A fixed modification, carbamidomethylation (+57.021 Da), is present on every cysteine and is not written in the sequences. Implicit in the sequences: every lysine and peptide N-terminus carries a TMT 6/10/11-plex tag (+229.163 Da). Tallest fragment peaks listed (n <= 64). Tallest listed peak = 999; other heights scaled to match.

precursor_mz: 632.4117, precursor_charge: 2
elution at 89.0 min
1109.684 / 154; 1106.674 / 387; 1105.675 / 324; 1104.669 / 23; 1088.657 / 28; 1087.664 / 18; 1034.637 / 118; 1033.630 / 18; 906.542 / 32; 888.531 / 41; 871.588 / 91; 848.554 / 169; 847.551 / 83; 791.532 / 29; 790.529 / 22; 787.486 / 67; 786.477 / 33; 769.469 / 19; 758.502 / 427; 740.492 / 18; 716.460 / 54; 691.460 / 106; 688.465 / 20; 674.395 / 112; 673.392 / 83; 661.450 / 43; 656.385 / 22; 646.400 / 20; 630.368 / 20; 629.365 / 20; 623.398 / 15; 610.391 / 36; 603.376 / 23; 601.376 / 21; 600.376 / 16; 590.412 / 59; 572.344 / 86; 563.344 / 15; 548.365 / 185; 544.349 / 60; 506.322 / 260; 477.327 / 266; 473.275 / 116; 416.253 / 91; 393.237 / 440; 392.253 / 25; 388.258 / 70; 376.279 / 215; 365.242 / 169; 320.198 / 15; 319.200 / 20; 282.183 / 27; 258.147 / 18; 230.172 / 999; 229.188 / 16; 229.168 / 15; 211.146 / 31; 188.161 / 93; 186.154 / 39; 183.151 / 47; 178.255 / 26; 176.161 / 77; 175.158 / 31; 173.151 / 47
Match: YLPIATK
Match confidence: high, 99%
Runners-up: nothing close
Molecular formula: C55[13C]8H104N10[15N]2O14 | Calculated mass: 1262.8004 Da | Bond coverage: 6 of 6 | Protein: MotA/TolQ/ExbB proton channel (Dhaf_4199, B8FTW4) | Species: Desulfitobacterium hafniense | Measured neutral mass: 1262.809 Da | Specificity: one end was not made by the enzyme | Order not shown by the fragments: none
Matched peaks: cleaved tag (230.17); int(PIA) (282.18); a1 (365.24); y1 (376.28); b1 (393.24); y2 (477.33); b2 (506.32); y3 (548.37); b3 (603.38); y4 (661.45); a4 (688.47); b4 (716.46); y5-H2O (740.49); y5 (758.50); y6 (871.59)

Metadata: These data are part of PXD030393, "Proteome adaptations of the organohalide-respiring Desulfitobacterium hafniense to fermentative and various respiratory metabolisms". The sample originates from Desulfitobacterium hafniense DCB-2. Sample details: strain: DCB-2; material: cells; extract: OFF-Gel peptide fraction; fraction: 12. The peptides come from proteins digested with trypsin. Setup: Orbitrap Fusion Lumos, HCD.